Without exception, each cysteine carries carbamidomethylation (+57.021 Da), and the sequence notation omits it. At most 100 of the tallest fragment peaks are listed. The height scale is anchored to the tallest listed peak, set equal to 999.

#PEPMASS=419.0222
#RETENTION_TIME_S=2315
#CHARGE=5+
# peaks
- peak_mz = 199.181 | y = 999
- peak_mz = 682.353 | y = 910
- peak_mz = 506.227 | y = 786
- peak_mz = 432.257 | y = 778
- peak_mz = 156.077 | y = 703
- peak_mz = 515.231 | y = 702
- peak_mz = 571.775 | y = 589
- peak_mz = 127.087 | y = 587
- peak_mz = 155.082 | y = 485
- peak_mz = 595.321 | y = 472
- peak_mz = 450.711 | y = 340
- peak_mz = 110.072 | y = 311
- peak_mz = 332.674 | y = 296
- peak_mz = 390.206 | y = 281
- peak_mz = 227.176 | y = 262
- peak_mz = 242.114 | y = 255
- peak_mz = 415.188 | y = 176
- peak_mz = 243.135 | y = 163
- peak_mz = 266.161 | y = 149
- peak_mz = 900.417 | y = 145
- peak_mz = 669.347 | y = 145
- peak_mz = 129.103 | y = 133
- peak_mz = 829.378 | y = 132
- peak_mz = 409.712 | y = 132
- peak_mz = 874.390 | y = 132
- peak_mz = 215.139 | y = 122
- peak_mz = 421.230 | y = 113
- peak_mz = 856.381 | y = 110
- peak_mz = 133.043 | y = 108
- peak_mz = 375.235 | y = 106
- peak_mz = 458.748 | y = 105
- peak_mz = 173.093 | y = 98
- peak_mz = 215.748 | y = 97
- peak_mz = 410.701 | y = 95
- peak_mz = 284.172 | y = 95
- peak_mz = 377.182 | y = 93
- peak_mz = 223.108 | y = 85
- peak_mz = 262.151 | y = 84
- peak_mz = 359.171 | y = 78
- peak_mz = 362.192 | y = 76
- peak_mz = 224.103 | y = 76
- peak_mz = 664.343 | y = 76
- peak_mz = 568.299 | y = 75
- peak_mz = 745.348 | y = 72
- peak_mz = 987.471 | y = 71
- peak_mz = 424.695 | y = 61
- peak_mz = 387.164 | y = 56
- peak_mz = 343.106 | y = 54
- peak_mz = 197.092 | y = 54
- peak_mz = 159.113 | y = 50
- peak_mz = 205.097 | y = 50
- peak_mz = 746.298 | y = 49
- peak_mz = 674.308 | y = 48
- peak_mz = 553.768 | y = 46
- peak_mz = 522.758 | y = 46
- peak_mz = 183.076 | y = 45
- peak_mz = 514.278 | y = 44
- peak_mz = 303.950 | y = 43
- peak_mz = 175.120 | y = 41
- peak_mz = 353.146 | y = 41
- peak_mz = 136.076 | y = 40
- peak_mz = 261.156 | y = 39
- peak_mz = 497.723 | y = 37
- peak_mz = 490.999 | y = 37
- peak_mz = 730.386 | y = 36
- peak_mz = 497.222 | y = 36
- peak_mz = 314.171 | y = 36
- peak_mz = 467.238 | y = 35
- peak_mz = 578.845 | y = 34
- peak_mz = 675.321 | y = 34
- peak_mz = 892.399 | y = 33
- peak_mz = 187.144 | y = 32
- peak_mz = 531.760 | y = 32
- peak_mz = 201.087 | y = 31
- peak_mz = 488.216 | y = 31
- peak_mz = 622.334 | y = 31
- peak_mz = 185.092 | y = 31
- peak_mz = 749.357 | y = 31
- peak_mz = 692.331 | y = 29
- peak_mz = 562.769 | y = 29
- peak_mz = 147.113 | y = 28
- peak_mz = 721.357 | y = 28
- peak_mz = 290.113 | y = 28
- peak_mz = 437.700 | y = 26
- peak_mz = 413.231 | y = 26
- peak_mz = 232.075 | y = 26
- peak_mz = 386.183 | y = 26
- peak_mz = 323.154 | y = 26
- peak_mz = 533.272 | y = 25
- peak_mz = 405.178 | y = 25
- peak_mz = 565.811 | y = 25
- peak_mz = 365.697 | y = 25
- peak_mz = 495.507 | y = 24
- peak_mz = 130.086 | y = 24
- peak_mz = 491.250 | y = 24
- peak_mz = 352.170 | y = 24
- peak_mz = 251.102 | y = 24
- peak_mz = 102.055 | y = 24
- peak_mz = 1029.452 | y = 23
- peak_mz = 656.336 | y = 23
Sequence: IKGCHDHLTLSVSRPENK, probability 90%
Formula: C88H147N29O28S
Precursor error: +2.6 ppm
Bond coverage: 7 of 17
Source protein: PDZ and LIM domain protein 4 (Pdlim4, P70271)
Position in protein: 69-86
Species: Mus musculus
Order not shown by the fragments: I1-H7, S11-V12, S13-E16
Peaks accounted for:
y1: 147.113
y2: 261.156
y6: 730.386
y6(2+): 365.697
y8(2+): 458.748
y10(2+): 565.811
b7(2+): 424.695
b9(2+): 531.760
y1-H2O: 129.103
y1-NH3: 130.086
b9-H2O(2+): 522.758
immonium E: 102.055
immonium H: 110.072
immonium C(cam): 133.043
Likely co-fragmented peptide: GPSYGLSR (2+, m/z 418.72): b2 155.082, y1 175.120, b3 242.114, y2 262.151, y3 375.235, b4 405.178, y4 432.257, y5 595.321, y6 682.353

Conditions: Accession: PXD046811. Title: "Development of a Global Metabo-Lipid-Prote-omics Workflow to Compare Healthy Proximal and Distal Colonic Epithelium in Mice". The sample was taken from Mus musculus. Sample conditions: genotype: wild type; health: healthy. The proteins had been digested by trypsin. The spectra come from Q Exactive HF-X, and fragmentation was by HCD.